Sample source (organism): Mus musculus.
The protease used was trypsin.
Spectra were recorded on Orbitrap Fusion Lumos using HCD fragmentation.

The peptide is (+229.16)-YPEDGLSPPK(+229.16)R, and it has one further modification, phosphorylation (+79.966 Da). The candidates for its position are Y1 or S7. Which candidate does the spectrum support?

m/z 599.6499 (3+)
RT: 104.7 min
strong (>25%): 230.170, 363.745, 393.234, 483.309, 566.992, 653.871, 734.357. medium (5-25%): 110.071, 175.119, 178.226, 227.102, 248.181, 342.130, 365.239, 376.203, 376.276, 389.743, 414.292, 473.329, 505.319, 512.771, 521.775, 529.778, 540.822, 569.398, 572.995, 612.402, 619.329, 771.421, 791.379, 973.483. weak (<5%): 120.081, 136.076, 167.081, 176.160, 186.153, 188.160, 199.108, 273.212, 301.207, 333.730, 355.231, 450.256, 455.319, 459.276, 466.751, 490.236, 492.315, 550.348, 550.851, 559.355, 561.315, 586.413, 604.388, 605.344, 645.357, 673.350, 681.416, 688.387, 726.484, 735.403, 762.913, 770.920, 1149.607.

b1 at 393.234, b4 at 734.357 and b5 at 791.379: consistent with S7, not with Y1. S7 is the site: (+229.16)-YPEDGLS(+79.97)PPK(+229.16)R.

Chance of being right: 99%
Peak identities: 136.076 [imm. Y]; 175.119 [y1]; 199.108 [int(PE-CO)]; 227.102 [int(PE)]; 230.170 [whole tag]; 342.130 [int(PED)]; 355.231 [y4-NH3++]; 363.745 [y4++]; 365.239 [a1]; 393.234 [b1]; 455.319 [int(PK(+229.16))]; 483.309 [y7-H3PO4++]; 540.822 [y8-H3PO4++]; 566.992 [p-H3PO4+++]; 605.344 [y9-H3PO4++]; 612.402 [y3-NH3]; 619.329 [b3]; 653.871 [y10-H3PO4++]; 726.484 [y4]; 734.357 [b4]; 791.379 [b5]; 973.483 [b7-H3PO4]